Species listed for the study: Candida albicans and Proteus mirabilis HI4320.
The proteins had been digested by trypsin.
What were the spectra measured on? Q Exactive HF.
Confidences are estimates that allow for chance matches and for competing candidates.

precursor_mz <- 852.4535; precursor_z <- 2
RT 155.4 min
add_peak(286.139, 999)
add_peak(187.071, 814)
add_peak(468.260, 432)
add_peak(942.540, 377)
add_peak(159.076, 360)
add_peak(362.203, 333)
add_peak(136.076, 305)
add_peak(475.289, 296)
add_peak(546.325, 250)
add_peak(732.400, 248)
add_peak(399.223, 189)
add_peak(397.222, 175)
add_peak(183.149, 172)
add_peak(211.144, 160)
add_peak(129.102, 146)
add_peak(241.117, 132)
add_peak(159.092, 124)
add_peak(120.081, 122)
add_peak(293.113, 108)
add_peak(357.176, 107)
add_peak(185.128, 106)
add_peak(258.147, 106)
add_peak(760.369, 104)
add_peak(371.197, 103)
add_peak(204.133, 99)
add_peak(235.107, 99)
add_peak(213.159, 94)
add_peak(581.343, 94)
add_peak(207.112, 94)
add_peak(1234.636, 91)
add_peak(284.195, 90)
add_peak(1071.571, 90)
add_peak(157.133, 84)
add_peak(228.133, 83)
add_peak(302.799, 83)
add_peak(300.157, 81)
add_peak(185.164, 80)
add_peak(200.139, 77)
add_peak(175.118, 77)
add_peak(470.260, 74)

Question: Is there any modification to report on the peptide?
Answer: None.

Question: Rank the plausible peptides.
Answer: DAVIAYEPIWAIGTGK - almost certain

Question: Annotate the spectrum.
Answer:
129.102: y1-H2O
136.076: Y immonium
157.133: internal IA-CO
159.076: a2
159.092: W immonium
183.149: internal PI-CO
185.128: internal IA
185.164: internal VI-CO
187.071: b2
204.133: y2
207.112: internal AY-CO
211.144: internal PI
213.159: internal VI
235.107: internal AY
258.147: a3
284.195: internal AVI
286.139: b3
293.113: internal YE
362.203: y4
397.222: internal PIW
399.223: b4
468.260: internal PIWA
470.260: b5
475.289: y5
546.325: y6
581.343: internal PIWAI
732.400: y7
942.540: y9
1071.571: y10
1234.636: y11

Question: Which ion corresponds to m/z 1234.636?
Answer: The signal at m/z 1234.636 is annotated y11: the last 11 residues (YEPIWAIGTGK), charge 1+.

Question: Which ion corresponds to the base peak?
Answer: m/z 286.139 represents b3, namely the first 3 residues (DAV), charge 1+.

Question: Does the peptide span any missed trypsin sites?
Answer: No, none.

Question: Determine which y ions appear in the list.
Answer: y2, y4, y5, y6, y7, y9, y10 and y11.